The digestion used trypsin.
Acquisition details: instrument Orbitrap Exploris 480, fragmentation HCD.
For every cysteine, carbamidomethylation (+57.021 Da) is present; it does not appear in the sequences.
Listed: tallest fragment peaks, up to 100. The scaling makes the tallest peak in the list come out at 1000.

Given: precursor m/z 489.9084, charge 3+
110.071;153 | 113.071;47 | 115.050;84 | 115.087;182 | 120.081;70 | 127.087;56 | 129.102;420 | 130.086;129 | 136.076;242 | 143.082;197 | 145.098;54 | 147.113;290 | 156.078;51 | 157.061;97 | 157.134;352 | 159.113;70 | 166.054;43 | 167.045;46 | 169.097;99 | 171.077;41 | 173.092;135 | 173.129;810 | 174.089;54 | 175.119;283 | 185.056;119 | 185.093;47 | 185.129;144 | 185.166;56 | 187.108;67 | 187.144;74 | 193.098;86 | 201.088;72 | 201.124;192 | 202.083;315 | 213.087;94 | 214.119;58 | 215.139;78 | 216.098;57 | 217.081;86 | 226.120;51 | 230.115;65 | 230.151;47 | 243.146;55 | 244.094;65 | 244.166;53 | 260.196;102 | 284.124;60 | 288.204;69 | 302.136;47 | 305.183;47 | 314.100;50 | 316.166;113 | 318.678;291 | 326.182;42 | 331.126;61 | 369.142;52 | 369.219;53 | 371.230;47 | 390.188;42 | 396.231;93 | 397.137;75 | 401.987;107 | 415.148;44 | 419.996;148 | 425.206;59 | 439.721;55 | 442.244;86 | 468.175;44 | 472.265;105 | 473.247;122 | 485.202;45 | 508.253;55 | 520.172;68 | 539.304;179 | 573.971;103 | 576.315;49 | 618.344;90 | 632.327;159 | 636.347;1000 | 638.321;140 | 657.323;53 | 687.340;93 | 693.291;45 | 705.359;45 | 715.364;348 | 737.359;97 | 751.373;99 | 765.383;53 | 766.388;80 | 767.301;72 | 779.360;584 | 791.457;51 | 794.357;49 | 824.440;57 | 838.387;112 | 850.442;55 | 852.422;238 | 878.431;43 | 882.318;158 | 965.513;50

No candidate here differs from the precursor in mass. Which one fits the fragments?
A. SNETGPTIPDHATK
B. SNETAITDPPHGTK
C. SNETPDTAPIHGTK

B (SNETAITDPPHGTK). Matched b and y ions by option: 3 for A, 10 for B and 5 for C.

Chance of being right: 0.99
Explained peaks:
110.071	imm. H
129.102	y1-H2O
130.086	y1-NH3
147.113	y1
174.089	a2
185.056	b2-NH3
202.083	b2
230.151	y2-H2O
284.124	int ETA-H2O
302.136	int ETA
305.183	y3
314.100	b3-NH3
318.678	y6++
331.126	b3
415.148	b4-NH3
442.244	y4
485.202	b5-H2O
618.344	y6-H2O
636.347	y6
751.373	y7
852.422	y8
965.513	y9